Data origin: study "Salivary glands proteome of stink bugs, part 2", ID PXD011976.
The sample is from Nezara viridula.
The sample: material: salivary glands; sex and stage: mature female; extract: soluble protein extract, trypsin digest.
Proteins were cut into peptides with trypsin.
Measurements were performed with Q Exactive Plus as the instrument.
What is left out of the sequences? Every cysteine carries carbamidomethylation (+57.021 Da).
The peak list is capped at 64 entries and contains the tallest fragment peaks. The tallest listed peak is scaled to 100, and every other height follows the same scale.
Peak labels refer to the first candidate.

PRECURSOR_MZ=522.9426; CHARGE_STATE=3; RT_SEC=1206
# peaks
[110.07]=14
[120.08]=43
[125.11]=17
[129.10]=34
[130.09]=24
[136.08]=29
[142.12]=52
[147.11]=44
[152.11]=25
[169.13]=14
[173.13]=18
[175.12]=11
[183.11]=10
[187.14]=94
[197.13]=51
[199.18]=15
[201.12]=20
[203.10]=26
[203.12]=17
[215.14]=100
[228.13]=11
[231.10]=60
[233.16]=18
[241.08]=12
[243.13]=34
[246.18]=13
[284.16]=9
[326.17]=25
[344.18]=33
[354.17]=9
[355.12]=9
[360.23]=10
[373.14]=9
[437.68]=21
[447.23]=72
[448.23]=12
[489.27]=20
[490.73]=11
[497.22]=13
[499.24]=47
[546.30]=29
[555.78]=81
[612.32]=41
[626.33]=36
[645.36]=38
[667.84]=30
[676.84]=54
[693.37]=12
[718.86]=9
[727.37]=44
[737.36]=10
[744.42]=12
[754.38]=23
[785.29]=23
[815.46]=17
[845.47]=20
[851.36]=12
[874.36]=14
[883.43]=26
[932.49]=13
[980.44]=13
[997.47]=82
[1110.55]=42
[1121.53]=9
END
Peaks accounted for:
| m/z | ion |
|---|---|
| 110.07 | imm(H) |
| 129.10 | y1-H2O |
| 130.09 | y1-NH3 |
| 147.11 | y1 |
| 187.14 | a2 |
| 197.13 | b2-H2O |
| 203.10 | int. TE-CO |
| 215.14 | b2 |
| 228.13 | int. IN |
| 231.10 | int. TE |
| 243.13 | int. EI |
| 246.18 | y2 |
| 326.17 | b3-H2O |
| 344.18 | b3 |
| 360.23 | y3 |
| 489.27 | y4 |
| 490.73 | y8-NH3++ |
| 499.24 | y8++ |
| 555.78 | y9++ |
| 612.32 | y10++ |
| 626.33 | y5 |
| 667.84 | y11-H2O++ |
| 676.84 | y11++ |
| 718.86 | y12-NH3++ |
| 727.37 | y12++ |
| 737.36 | y6-NH3 |
| 754.38 | y6 |
| 883.43 | y7 |
| 980.44 | y8-NH3 |
| 997.47 | y8 |
| 1110.55 | y9 |
First choice: LTEIINEQHENVK
Match probability: 0.99
Precursor mass error: +0.7 ppm
Intensity explained: 63%
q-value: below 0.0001
Source protein: Glycerol-3-phosphate dehydrogenase [NAD(+)] (NEZAVI_LOCUS13055, A0A9P0HMN7)
Position in protein: 53-65
Protein's organism: Nezara viridula
Neutral mass: 1565.806 Da
Order not fixed by the main ion series: none